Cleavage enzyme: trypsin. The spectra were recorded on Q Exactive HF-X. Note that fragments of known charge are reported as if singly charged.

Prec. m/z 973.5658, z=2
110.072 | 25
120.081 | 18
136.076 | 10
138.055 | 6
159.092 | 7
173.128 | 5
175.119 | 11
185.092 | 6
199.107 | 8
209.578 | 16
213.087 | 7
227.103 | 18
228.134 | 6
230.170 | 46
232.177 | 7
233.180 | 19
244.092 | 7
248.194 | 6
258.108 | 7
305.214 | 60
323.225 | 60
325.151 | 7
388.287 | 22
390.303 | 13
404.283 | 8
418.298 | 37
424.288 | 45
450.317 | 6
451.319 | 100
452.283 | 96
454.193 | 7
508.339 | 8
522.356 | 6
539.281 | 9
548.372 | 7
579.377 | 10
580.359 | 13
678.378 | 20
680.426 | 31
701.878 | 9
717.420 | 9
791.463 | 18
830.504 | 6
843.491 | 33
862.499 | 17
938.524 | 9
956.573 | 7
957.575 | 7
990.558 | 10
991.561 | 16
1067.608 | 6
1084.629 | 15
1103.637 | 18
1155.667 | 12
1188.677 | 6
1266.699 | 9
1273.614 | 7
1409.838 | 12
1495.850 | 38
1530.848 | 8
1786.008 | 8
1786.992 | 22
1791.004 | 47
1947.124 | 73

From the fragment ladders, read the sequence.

The precursor's neutral mass is 1945.117 Da, given m/z 973.5658 and charge 2+.

y series, C-terminal residue first, counted from water plus a proton (19.018):
y1 451.319: +432.301 = K(+304.21)
y2 579.377: +128.058 = Q
y3 680.426: +101.049 = T
y4 843.491: +163.065 = Y
y5 956.573: +113.082 = L/I
y6 1084.629: +128.056 = Q
y7 1155.667: +71.038 = A
The whole peptide (MH+) lies 790.46 above the last y ion, matching a gap (residues unknown)

b ladder, read from the N-terminal end, beginning with a proton (1.007):
b1 452.283: +451.276 = F with the terminal +304.21
b3 678.378: +226.095 = a gap (could be E + P, in either order)
b4 791.463: +113.085 = L/I
b5 862.499: +71.036 = A
b6 990.558: +128.059 = Q
b7 1103.637: +113.079 = L/I
b8 1266.699: +163.062 = Y
End of the b ladder to MH+ - H2O: 661.41 = a gap (residues unknown)

From these steps alone: (+304.21)-F[gap 226.095]LAQLYTQK(+304.21). Read L as L or I.

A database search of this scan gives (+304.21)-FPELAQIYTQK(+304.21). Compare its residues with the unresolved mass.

Gap 226.095 -> PE (226.095)
Calculated mass 1945.117 Da; observed 1945.117 Da.

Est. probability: 0.99
Fragment ions:
  451.319 y1
  579.377 y2
  680.426 y3
  843.491 y4
  956.573 y5
  1084.629 y6
  1155.667 y7
  452.283 b1
  678.378 b3
  791.463 b4
  862.499 b5
  990.558 b6
  1103.637 b7
  1266.699 b8
  1067.608 y6-NH3
  424.288 a1
  539.281 int PELAQ
  120.081 imm F
  136.076 imm Y
  305.214 intact tag
  957.575 y5 M+1